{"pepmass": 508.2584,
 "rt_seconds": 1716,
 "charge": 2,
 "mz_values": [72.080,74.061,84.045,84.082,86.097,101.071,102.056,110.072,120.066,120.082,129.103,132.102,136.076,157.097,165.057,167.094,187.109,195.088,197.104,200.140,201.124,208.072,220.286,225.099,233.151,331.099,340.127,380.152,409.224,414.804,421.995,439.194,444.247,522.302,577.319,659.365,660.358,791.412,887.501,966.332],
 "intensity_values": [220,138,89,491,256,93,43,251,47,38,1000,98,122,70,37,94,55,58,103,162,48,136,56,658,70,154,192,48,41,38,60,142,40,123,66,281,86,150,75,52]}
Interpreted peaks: immonium V = 72.080; immonium T = 74.061; immonium K-NH3 = 84.082; immonium L/I = 86.097; immonium H = 110.072; y1 = 132.102; a2 = 197.104; b2 = 225.099; y2 = 233.151; b3 = 340.127; b4 = 439.194; internal DVKT = 444.247; y5 = 577.319; y6-NH3 = 659.365; y7 = 791.412
Call: SHDVKTDTL
P(correct): 99%
Modifications: none; Formula: C42H70N12O17; Error: +4.0 ppm; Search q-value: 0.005; Species: Homo sapiens; Precursor neutral mass: 1014.502 Da; Order taken from the database: S1-H2, K5-D7

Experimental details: Source organism: Homo sapiens. Sample conditions: extract: MHC class I immunoprecipitated peptides. The experiment did not involve protease digestion of the sample. MS instrument: orbitrap.